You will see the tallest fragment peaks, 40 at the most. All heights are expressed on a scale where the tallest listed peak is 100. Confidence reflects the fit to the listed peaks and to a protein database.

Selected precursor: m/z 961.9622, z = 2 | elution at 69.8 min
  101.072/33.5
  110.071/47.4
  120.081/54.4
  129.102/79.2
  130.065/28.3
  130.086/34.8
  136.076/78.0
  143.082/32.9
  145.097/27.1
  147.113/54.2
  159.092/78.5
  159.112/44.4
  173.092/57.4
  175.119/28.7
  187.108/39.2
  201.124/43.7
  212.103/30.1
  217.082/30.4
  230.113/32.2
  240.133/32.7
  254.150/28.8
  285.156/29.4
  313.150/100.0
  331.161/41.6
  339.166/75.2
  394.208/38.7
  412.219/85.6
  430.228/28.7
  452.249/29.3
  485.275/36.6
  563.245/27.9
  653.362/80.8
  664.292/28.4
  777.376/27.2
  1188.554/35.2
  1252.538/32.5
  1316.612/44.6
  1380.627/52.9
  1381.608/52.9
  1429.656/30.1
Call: TAGTVIGAGAEAM[Oxidation]LTDWDK
How sure: near certain
Lower-ranked matches: none close
Formula: C82H131N21O30S | Error: +0.4 ppm | Intensity explained: 56% | Bond coverage: 9 of 18 | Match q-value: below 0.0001 | Protein: ATPase family AAA domain-containing protein 3A homolog (bor, Q9VEX6) | Position in protein: 234-252 | Species: Drosophila melanogaster | Order not shown by the fragments: T1-A2, I6-A8, G9-M13, D16-D18
Peak annotations: 129.10 = y_1-18, 130.09 = y_1-17, 145.10 = a_2, 147.11 = y_1, 159.09 = imm. W, 173.09 = b_2, 201.12 = internal TV, 212.10 = b_3-18, 217.08 = internal TD, 230.11 = b_3, 313.15 = b_4-18, 331.16 = b_4, 412.22 = b_5-18, 430.23 = b_5, 563.25 = y_4, 653.36 = b_8-18, 664.29 = y_5, 777.38 = y_6, 1188.55 = y_11-64, 1252.54 = y_11, 1316.61 = y_13-64

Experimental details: Derived from Drosophila melanogaster. The protease used was trypsin. Acquisition: HCD on Q Exactive.